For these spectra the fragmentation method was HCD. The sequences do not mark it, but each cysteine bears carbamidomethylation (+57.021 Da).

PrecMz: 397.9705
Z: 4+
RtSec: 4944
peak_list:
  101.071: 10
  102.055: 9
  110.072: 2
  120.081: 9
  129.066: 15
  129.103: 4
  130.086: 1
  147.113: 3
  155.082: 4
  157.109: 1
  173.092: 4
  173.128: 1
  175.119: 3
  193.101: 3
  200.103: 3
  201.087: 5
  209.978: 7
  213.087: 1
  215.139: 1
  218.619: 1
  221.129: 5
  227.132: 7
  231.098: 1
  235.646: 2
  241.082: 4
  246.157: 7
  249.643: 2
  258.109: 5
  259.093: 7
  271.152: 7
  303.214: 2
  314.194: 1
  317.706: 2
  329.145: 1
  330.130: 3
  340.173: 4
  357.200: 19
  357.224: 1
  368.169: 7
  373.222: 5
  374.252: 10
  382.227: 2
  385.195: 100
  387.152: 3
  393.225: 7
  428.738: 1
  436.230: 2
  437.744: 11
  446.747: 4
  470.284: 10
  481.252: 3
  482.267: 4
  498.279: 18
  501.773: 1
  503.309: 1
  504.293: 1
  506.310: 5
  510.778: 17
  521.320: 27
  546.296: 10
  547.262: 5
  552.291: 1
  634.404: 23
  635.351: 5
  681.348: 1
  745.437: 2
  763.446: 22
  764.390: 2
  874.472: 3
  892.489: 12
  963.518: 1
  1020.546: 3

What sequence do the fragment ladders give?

The precursor at m/z 397.9705, charge 4+, has a neutral mass of 1587.853 Da.

With water plus a proton (19.018) as the starting point, the y ladder from the C-terminus reads:
y1 147.113: +128.095 = K
y2 303.214: +156.101 = R
y3 374.252: +71.038 = A
y4 521.320: +147.068 = F
y5 634.404: +113.084 = L/I
y6 763.446: +129.042 = E
y7 892.489: +129.043 = E
y8 963.518: +71.029 = A
y9 1020.546: +57.028 = G
The whole peptide (MH+) lies 568.31 above the last y ion, matching an open gap

b series (read from the N-terminus; start 1.007, a proton):
b2 271.152: +270.145 = a gap, perhaps N + R
b3 385.195: +114.043 = N
b4 498.279: +113.084 = L/I

Between the cleavages of b 498.279 and y 1020.546, by the precursor mass: 71.04 = A

These singly charged ions give only part of the sequence: <270.145>NLAGAEELFARK. Mass does not tell L from I, so L stands for either.

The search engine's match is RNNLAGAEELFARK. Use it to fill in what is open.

RN accounts for the 270.145 gap (calc. 270.144).
Peptide mass: 1587.848 Da (calculated).

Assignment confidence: 99%
Explained peaks:
101.07	int(AG-CO)
102.06	immonium E
120.08	immonium F
129.07	int(AG)
129.10	y1-H2O
130.09	y1-NH3
147.11	y1
173.09	int(AE-CO)
193.10	b3++
200.10	int(AGA)
201.09	int(AE)
231.10	int(EE-CO)
241.08	int(EE-H2O)
249.64	b4++
258.11	int(GAE)
259.09	int(EE)
271.15	b2
303.21	y2
317.71	y5++
329.15	int(AGAE)
330.13	int(AEE)
357.20	a3
357.22	y3-NH3
368.17	b3-NH3
373.22	y6-H2O++
374.25	y3
382.23	y6++
385.20	b3
387.15	int(GAEE)
437.74	y7-H2O++
446.75	y7++
470.28	a4
481.25	b4-NH3
482.27	y8++
498.28	b4
501.77	y9-H2O++
503.31	y4-H2O
504.29	y4-NH3
510.78	y9++
521.32	y4
546.30	y10++
552.29	b5-NH3
634.40	y5
745.44	y6-H2O
763.45	y6
874.47	y7-H2O
892.49	y7
963.52	y8
1020.55	y9